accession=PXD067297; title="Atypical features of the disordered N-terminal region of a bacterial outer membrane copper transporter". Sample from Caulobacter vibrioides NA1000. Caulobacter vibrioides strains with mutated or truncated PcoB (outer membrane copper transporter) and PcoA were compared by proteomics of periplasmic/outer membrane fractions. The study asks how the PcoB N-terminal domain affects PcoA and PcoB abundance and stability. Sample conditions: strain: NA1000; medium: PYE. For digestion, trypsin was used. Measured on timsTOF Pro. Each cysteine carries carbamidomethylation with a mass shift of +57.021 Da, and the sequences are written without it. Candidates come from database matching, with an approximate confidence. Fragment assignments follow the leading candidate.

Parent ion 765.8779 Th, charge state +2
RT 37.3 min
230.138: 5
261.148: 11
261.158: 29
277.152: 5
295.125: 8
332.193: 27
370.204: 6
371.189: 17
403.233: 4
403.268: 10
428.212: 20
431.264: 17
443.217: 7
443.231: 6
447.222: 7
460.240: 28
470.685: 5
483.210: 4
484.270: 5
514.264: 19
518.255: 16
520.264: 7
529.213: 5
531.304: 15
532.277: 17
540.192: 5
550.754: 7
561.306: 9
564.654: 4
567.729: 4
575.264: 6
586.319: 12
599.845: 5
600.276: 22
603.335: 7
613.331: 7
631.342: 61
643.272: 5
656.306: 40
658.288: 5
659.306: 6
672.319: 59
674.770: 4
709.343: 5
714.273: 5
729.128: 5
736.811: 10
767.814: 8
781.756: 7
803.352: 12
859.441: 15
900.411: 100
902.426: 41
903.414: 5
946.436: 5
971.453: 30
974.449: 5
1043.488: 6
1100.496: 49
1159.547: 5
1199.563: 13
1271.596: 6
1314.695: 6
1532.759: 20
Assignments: y8 (900.411) | b6 (631.342) | y6 (672.319) | y10 (1100.496) | internal PMPDSK (656.306) | y9 (971.453) | b2 (261.158) | y4 (460.240) | b3 (332.193) | y11^2 (600.276) | internal PDSK (428.212) | internal AVEA (371.189) | b4 (431.264) | b8 (859.441) | y11 (1199.563) | y7 (803.352) | a4 (403.268) | internal FAVE (447.222) | y10^2 (550.754) | b6-H2O (613.331) | y4-NH3 (443.217) | y5 (575.264) | y13^2 (709.343)
Likeliest peptide: LFAVEAPMPDSKPE
Chance of being right: 99%
Mass error: -1.5 ppm; Share of listed intensity explained: 63%; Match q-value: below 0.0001; Protein's organism: Caulobacter vibrioides; Observed mass: 1529.741 Da; Cleavage: one end was not made by the enzyme